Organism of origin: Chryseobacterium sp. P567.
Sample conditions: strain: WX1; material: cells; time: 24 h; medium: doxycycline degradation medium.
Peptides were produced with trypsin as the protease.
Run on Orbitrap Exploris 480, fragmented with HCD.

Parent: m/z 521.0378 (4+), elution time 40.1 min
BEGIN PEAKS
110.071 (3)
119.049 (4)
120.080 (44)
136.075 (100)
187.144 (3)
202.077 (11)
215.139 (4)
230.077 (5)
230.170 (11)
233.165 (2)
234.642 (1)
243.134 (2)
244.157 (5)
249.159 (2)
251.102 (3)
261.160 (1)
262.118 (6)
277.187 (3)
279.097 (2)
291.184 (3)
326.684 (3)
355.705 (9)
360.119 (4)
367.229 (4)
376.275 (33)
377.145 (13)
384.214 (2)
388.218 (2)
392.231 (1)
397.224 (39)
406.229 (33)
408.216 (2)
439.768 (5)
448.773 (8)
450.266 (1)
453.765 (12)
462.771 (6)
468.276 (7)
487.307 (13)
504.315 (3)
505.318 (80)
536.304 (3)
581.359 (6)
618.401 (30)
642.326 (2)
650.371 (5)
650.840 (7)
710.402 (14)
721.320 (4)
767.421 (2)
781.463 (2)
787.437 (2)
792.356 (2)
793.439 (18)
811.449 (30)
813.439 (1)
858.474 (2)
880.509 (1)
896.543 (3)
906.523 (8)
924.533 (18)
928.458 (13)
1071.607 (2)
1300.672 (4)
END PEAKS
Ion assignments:
y1 +K[TMT6plex] 376.28
y2 +E 505.32
y3 +I 618.40
y4 +Y 781.46
b1 +[TMT6plex]-H 367.23
b2 +T 468.28
b2++ 234.64
b3 +L 581.36
b3++ 291.18
b4 +E 710.40
b4++ 355.71
b5 +T 811.45
b5++ 406.23
b6 +I 924.53
b6++ 462.77
b7 +F 1071.61
b7++ 536.30
b9 +ND 1300.67
b9++ 650.84
y2-H2O 487.31
y2-H2O++ 244.16
b2-H2O 450.27
b5-H2O 793.44
b5-H2O++ 397.22
b6-H2O 906.52
b6-H2O++ 453.77
b9-NH3++ 642.33
a6 896.54
int TL-CO 187.14
int TL 215.14
int ND 230.08
int IF-CO 233.17
int LE 243.13
int DY-CO 251.10
int IF 261.16
int FN 262.12
int DY 279.10
int FND 377.15
immonium H 110.07
immonium F 120.08
immonium Y 136.08
cleaved tag 230.17
Putative peptide: [TMT6plex]-HTLETIFNDYIEK[TMT6plex] (prob. 99%)
Modifications: a TMT 6/10/11-plex tag on the N-terminus and a TMT 6/10/11-plex tag on K13
Theoretical neutral mass: 2080.1247 Da
Precursor mass error: -1.2 ppm
Matched intensity: 87%
Residues whose order the peaks leave open: N8-D9